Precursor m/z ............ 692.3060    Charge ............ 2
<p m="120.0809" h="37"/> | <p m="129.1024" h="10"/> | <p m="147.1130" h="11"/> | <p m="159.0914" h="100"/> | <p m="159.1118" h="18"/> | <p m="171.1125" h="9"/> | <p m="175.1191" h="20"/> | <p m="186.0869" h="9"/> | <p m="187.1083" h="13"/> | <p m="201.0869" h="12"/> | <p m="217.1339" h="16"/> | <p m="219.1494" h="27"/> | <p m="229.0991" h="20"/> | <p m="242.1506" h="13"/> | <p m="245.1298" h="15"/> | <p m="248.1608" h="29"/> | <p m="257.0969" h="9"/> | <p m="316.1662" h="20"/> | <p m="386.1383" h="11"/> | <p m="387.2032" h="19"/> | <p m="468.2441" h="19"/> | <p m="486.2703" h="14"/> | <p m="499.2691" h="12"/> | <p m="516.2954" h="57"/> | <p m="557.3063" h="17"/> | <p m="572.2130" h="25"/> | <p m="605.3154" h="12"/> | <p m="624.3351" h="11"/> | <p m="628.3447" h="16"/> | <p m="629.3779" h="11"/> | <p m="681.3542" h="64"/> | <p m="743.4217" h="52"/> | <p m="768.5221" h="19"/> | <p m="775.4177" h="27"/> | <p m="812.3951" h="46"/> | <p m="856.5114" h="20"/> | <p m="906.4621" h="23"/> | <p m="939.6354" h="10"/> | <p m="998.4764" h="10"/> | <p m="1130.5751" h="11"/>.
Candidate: C(+39.99)IEWMGGVGYTK
Confidence: 0.75
Also possible: other (confidence 0.25)
Precursor neutral mass: 1382.597 Da
Fragment matches: y1-H2O+ (129.1024); y1+ (147.1130); imm(W) (159.0914); a2+ (229.0991); y2+ (248.1608); b2+ (257.0969); b3+ (386.1383); y4+ (468.2441); b4+ (572.2130); y6+ (624.3351); y7+ (681.3542); y8+ (812.3951); y9+ (998.4764)

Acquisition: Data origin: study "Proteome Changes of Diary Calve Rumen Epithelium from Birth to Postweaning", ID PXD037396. The sample was prepared from Bos taurus. The sample: strain: Holstein; material: rumen epithelium. Proteins were digested with trypsin. Spectra were recorded on Q Exactive HF using HCD fragmentation.